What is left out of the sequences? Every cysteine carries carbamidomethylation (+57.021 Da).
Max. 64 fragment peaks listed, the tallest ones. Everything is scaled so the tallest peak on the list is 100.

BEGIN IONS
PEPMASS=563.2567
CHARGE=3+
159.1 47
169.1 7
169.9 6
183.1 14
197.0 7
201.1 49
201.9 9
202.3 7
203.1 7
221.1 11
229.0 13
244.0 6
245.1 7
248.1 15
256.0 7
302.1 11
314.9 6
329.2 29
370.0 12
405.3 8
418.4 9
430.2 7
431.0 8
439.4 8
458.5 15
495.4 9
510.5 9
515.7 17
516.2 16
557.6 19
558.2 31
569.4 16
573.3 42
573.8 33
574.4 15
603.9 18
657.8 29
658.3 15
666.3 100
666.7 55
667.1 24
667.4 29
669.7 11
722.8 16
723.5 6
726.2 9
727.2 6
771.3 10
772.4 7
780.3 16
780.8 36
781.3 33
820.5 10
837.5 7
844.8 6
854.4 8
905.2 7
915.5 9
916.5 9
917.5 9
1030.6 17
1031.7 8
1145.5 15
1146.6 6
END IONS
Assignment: GAN(deam)LWDDGSTHDAVTK (0.95)
Modified residues: deamidation on N3
Mass error: -0.2 ppm
Explained intensity: 42%
Bonds covered: 8 of 15
Residues the ladder does not order: G1-A2, G8-D12, A13-V14, T15-K16
Fragment annotation: 159.1: W immonium | 244.0: b3 | 248.1: y2 | 329.2: y3-H2O or a4 | 418.4: y4 | 458.5: y9++ | 515.7: y10++ | 557.6: p-H2O+++ | 569.4: b11-H2O++ | 573.3: y11++ | 658.3: b6 | 666.3: y12++ | 722.8: y13++ | 771.3: y7 or b15++ | 780.8: y14++ | 915.5: y9 | 1030.6: y10 | 1031.7: y10 isotope | 1145.5: y11 | 1146.6: y11 isotope

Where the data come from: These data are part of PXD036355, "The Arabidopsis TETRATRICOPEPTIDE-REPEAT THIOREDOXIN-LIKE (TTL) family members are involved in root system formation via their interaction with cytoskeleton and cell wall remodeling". Source species: Arabidopsis thaliana. Sample details: material: seedlings (2-week-old); extract: anti-GFP immunoprecipitate. Cleaved with trypsin. Acquired on Orbitrap Fusion. Fragments were measured at unit resolution, so match them within 0.5 m/z.